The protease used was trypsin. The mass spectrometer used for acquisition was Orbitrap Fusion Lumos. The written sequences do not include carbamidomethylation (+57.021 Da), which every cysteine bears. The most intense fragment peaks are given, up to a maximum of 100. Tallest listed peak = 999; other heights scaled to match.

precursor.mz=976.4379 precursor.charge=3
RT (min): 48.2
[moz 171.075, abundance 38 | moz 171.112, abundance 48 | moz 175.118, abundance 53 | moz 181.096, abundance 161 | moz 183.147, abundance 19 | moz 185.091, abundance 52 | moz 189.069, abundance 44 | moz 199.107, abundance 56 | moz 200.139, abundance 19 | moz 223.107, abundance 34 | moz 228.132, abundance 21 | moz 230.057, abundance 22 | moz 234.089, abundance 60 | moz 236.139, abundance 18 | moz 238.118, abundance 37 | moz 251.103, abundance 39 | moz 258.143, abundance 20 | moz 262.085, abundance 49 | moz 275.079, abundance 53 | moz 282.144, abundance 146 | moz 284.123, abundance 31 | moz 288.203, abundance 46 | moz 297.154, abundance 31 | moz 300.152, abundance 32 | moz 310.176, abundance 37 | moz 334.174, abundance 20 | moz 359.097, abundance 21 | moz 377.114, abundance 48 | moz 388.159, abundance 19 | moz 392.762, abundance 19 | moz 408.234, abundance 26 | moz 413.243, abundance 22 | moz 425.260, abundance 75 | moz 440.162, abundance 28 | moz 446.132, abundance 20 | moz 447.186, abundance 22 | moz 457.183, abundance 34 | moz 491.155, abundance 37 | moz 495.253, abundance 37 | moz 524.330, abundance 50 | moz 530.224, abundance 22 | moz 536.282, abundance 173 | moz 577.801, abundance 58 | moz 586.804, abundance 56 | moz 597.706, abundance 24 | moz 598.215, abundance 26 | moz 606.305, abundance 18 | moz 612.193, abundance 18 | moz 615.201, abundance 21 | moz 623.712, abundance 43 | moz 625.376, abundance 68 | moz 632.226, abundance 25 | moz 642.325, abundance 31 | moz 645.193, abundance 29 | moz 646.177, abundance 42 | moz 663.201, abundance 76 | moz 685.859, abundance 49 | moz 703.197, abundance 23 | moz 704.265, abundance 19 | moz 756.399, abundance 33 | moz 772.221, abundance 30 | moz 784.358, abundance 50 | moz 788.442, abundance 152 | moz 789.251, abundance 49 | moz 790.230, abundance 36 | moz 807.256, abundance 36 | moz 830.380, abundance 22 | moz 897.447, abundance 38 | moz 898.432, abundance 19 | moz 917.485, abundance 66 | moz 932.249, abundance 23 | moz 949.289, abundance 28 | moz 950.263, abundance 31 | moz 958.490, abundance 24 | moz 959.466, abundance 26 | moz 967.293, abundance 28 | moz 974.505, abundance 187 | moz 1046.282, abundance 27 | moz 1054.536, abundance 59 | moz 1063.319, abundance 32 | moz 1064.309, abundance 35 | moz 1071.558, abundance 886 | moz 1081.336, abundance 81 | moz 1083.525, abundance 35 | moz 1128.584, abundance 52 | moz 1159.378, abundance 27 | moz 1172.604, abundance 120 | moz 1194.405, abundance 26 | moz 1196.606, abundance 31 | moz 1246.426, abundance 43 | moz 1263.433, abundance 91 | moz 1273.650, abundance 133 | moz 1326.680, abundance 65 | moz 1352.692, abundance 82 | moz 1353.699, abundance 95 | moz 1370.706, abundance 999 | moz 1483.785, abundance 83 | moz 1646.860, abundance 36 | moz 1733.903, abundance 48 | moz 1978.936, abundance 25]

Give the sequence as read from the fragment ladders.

The precursor, m/z 976.4379 with charge state 3+, has neutral mass 2926.292 Da.

y ladder (C-terminus first), start = water + proton (19.018):
y1 175.118: +156.100 = R
y2 288.203: +113.085 = L/I
y3 425.260: +137.057 = H
y4 524.330: +99.070 = V
y5 625.376: +101.046 = T
y6 788.442: +163.066 = Y
y7 917.485: +129.043 = E
y8 974.505: +57.020 = G
y9 1071.558: +97.053 = P
y10 1172.604: +101.046 = T
y11 1273.650: +101.046 = T
y12 1370.706: +97.056 = P
y13 1483.785: +113.079 = L/I
y14 1646.860: +163.075 = Y
y15 1733.903: +87.043 = S
Beyond the last y ion, up to the whole peptide (MH+): 1193.40 = unidentified residues

b series read N-terminus first; origin at a proton (1.007):
b2 262.085: +261.078 = a mass that would fit C(+57.02) + T, or M(+15.99) + N
b3 377.114: +115.029 = D
b4 491.155: +114.041 = N
b6 663.201: +172.046 = a mass that would fit D + G
b8 807.256: +144.055 = a mass that would fit G + S
b9 967.293: +160.037 = C(+57.02)
b10 1081.336: +114.043 = N
b11 1194.405: +113.069 = L/I

Sequence with mass gaps: {261.078}DN{172.046}{144.055}CNLSYLPTTPGEYTVHLR. Each L may be isoleucine.

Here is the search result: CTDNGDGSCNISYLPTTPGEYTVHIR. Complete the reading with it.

261.078 = C[+57.0215]T (calculated 261.078)
172.046 = GD (calculated 172.048)
144.055 = GS (calculated 144.053)
Whole peptide: calculated 2926.286 Da, measured 2926.292.

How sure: 0.99
Explained peaks: {"171.112": "int(PT-CO)", "175.118": "y1", "181.096": "int(PT-H2O)", "199.107": "int(PT)", "200.139": "int(NI-CO)", "223.107": "int(SY-CO)", "228.132": "int(NI)", "234.089": "a2", "251.103": "int(SY)", "262.085": "b2", "275.079": "int(CN)", "284.123": "int(PGE)", "288.203": "y2", "359.097": "b3-H2O", "377.114": "b3", "408.234": "y3-NH3", "425.260": "y3", "447.186": "int(PGEY)", "491.155": "b4", "524.330": "y4", "536.282": "y9++", "577.801": "y10-H2O++", "586.804": "y10++", "625.376": "y5", "645.193": "b6-H2O", "646.177": "b6-NH3", "663.201": "b6", "685.859": "y12++", "703.197": "b7-NH3", "788.442": "y6", "789.251": "b8-H2O", "790.230": "b8-NH3", "807.256": "b8", "917.485": "y7", "949.289": "b9-H2O", "950.263": "b9-NH3", "967.293": "b9", "974.505": "y8", "1054.536": "y9-NH3", "1063.319": "b10-H2O", "1064.309": "b10-NH3", "1071.558": "y9", "1081.336": "b10", "1172.604": "y10", "1194.405": "b11", "1263.433": "b12-H2O", "1273.650": "y11", "1352.692": "y12-H2O", "1353.699": "y12-H2O isotope", "1370.706": "y12", "1483.785": "y13", "1646.860": "y14", "1733.903": "y15"}